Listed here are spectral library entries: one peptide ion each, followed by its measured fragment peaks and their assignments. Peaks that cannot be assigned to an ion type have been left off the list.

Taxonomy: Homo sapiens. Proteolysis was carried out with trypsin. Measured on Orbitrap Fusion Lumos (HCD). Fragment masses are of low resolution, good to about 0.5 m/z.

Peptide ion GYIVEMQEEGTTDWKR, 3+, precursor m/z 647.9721
- 175.11 | 16 [y1]
- 193.09 | 96 [a2]
- 221.11 | 62 [b2]
- 334.11 | 46 [b3]
- 489.29 | 34 [y3]
- 490.28 | 14 [y3 iso1]
- 604.39 | 10 [y4]
- 625.47 | 20 [y10^2+]
- 690.97 | 65 [y11^2+]
- 705.25 | 19 [y5]
- 755.50 | 89 [y12^2+]
- 804.98 | 100 [y13^2+]
- 861.55 | 42 [y14^2+]
- 863.34 | 58 [y7]
- 864.34 | 30 [y7 iso1]
- 992.43 | 56 [y8]
- 993.40 | 28 [y8 iso1]
- 1103.43 | 13 [y9-18]
- 1121.45 | 65 [y9]
- 1122.45 | 35 [y9 iso1]
- 1232.50 | 11 [y10-17]
- 1249.50 | 30 [y10]
- 1250.48 | 17 [y10 iso1]
- 1380.55 | 17 [y11]
- 1381.52 | 14 [y11 iso1]
Estimated confidence: 99%

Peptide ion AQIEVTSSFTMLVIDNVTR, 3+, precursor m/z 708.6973
- 175.05 | 9 [y1]
- 183.07 | 19 [b2-17]
- 200.12 | 48 [b2]
- 276.11 | 8 [y2]
- 313.15 | 11 [b3]
- 442.23 | 13 [b4]
- 489.26 | 42 [y4]
- 490.22 | 10 [y4 iso1]
- 541.24 | 14 [b5]
- 542.23 | 7 [b5 iso1]
- 604.25 | 55 [y5]
- 605.25 | 25 [y5 iso1]
- 624.27 | 6 [b6-18]
- 642.23 | 6 [b6]
- 700.28 | 7 [y6-17]
- 717.31 | 100 [y6]
- 718.31 | 48 [y6 iso1]
- 816.36 | 90 [b8 or y7]
- 929.45 | 44 [y8]
- 930.42 | 30 [y8 iso1]
- 945.34 | 5 [b9-18]
- 1046.49 | 17 [b10-18]
- 1047.45 | 18 [b10-17]
- 1060.53 | 20 [y9]
- 1061.51 | 17 [y9 iso1]
- 1064.37 | 10 [b10]
- 1065.41 | 7 [b10 iso1]
- 1161.54 | 16 [y10]
- 1162.53 | 13 [y10 iso1]
- 1177.49 | 7 [b11-18]
- 1195.45 | 5 [b11]
Estimated confidence: 90%

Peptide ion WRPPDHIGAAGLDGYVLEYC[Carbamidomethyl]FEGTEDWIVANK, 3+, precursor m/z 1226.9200
- 261.14 | 31 [y2]
- 332.17 | 47 [y3]
- 343.12 | 36 [b2]
- 431.17 | 50 [y4]
- 515.90 | 17 [b9^2+]
- 544.29 | 17 [y5]
- 579.93 | 16 [b11^2+]
- 636.36 | 14 [b12^2+]
- 652.23 | 28 [b5]
- 694.01 | 44 [b13^2+]
- 722.55 | 68 [b14^2+]
- 730.32 | 17 [y6]
- 789.45 | 29 [b6]
- 803.92 | 100 [b15^2+]
- 845.32 | 21 [y7]
- 853.57 | 97 [b16^2+]
- 902.41 | 20 [b7]
- 910.22 | 58 [b17^2+]
- 974.64 | 83 [b18^2+]
- 1030.48 | 18 [b9]
- 1056.26 | 47 [b19^2+]
- 1075.44 | 13 [y9]
- 1101.53 | 22 [b10]
- 1102.47 | 12 [b10 iso1]
- 1132.46 | 41 [y10]
- 1133.48 | 31 [y10 iso1]
- 1209.55 | 14 [b21^2+]
- 1261.46 | 32 [y11]
- 1262.45 | 18 [y11 iso1]
- 1271.46 | 13 [b12]
- 1274.58 | 28 [b22^2+]
- 1386.61 | 23 [b13]
- 1387.61 | 21 [b13 iso1]
- 1408.57 | 32 [y12]
- 1409.52 | 20 [y12 iso1]
- 1475.24 | 17 [b26^2+]
- 1568.61 | 50 [y13]
- 1569.54 | 25 [y13 iso1]
- 1606.61 | 13 [b15]
- 1607.62 | 14 [b15 iso1]
- 1705.67 | 14 [b16]
- 1706.72 | 15 [b16 iso1]
- 1731.61 | 18 [y14]
- 1732.58 | 23 [y14 iso1]
- 1973.74 | 14 [y16]
Estimated confidence: 99%

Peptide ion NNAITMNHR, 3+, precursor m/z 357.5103
- 110.04 | 51 [imm. H]
- 157.03 | 91 [y1-18 or y2^2+]
- 175.10 | 100 [y1]
- 201.08 | 37 [a2]
- 228.98 | 16 [b2]
- 312.15 | 83 [y2]
- 323.21 | 13 [b6^2+]
- 329.78 | 57 [y5^2+]
- 422.15 | 17 [y7^2+]
- 426.21 | 55 [y3]
- 427.20 | 17 [y3 iso1]
- 557.10 | 45 [y4]
- 658.24 | 60 [y5]
- 659.24 | 20 [y5 iso1]
Estimated confidence: 98%